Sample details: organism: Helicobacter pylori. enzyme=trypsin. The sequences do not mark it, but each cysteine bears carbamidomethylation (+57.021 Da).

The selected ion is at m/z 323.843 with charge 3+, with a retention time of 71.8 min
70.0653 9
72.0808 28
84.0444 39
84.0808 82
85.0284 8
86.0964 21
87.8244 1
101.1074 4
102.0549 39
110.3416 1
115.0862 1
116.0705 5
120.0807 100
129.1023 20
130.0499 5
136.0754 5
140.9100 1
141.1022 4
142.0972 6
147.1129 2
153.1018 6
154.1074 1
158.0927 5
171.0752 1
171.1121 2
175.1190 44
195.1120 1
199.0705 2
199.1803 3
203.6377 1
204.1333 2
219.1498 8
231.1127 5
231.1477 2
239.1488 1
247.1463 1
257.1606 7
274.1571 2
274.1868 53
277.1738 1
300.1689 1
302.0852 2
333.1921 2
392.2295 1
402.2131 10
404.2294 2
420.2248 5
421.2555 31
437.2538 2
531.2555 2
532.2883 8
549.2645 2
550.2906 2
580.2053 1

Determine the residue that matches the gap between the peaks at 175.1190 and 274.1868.
gap=99.0678; residue=valine (V); residue mass=99.0684

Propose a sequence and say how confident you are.
KFGSEFVR
Estimated confidence: 99%

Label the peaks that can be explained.
72.0808: imm. V; 84.0444: imm. E-18; 84.0808: imm. K-17; 101.1074: a1; 102.0549: imm. E; 120.0807: imm. F; 158.0927: y1-17; 175.1190: y1; 219.1498: FV-28 internal; 247.1463: FV internal; 257.1606: y2-17; 274.1868: y2; 333.1921: b3; 392.2295: a4; 402.2131: b4-18; 404.2294: y3-17; 420.2248: b4; 421.2555: y3; 531.2555: b5-18; 532.2883: y4-18; 549.2645: b5

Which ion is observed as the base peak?
m/z: 120.0807 | Ion: imm. F | Description: the immonium ion of phenylalanine

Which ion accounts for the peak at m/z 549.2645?
m/z 549.2645 is identified as b5, representing the first 5 residues (KFGSE), charge 1+.

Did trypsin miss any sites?
Yes: after K1 (1 in all).

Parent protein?
Large ribosomal subunit protein bL27 (rpmA, P56050, Helicobacter pylori), residues 25 to 32.